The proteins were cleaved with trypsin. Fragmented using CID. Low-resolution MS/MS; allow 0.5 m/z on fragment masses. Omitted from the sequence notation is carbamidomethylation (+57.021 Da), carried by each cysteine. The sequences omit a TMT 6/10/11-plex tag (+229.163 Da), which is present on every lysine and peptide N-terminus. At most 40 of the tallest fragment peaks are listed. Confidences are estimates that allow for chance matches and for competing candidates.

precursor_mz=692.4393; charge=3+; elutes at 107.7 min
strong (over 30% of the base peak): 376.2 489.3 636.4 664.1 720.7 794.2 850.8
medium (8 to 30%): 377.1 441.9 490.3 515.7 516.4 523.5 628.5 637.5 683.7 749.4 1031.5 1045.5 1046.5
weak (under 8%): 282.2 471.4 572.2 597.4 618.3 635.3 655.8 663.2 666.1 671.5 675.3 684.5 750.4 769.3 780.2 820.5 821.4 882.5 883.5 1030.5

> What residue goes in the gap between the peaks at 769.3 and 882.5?
A gap of 113.2 fits leucine or isoleucine (L/I), residue mass 113.1.

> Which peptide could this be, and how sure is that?
#1 LQVAQLYPIAIFIK, firm, 99%

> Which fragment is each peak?
794.2 b12++ | 850.8 b13++ | 720.7 b11++ | 664.1 b10++ | 376.2 y1 | 489.3 y2 | 636.4 y3 | 523.5 b7++ | 1045.5 b7 | 515.7 y7++ | 628.5 b9++ | 441.9 b6++ | 490.3 y2 13C | 637.5 y3 13C | 749.4 y4 | 377.1 y1 13C | 1046.5 b7 13C | 1030.5 y7 | 882.5 b6 | 750.4 y4 13C | 820.5 y5 | 597.4 y8++ | 883.5 b6 13C | 769.3 b5 | 572.2 b8++ | 618.3 y3-H2O | 821.4 y5 13C

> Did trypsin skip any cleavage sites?
There are none.

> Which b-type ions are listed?
b5, b6, b7, b8, b9, b10, b11, b12 and b13.